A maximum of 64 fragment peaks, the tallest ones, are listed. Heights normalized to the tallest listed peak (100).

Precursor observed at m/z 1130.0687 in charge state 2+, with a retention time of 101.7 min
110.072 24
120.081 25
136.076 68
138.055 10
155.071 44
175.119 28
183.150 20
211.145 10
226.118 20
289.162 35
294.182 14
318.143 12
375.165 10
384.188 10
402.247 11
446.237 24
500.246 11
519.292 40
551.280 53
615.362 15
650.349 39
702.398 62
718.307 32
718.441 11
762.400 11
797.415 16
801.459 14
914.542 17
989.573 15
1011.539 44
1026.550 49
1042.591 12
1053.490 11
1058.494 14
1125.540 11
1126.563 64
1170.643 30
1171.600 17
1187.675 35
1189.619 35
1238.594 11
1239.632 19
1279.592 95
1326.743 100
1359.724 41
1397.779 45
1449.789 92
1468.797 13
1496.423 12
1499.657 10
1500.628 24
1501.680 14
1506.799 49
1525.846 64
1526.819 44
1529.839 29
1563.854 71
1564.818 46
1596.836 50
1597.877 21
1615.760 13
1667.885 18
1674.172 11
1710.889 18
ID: VTSC(+57.02)TFGGPLLDTLFVTTSSR
Estimated probability: 99%
Modifications: carbamidomethylation on C4 | Elemental formula: C99H159N25O33S | Monoisotopic mass: 2258.1253 Da | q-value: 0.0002 | Source protein: Regucalcin (LOC413627, A0A7M7MM52) | Stretches of unproven order: V1-T5, P9-L11, T13-L14, T17-S20
Fragment matches: 1449.789 is y_13; 1563.854 is y_15; 1126.563 is y_10; 551.280 is y_5; 1506.799 is y_14; 1011.539 is y_9; 650.349 is y_6; 175.119 is y_1; 120.081 is immonium F; 1710.889 is y_16; 797.415 is y_7

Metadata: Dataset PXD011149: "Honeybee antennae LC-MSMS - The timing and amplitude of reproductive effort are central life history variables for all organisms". The sample was obtained from Apis mellifera. Protein digestion was performed with trypsin. Source instrument: Q Exactive.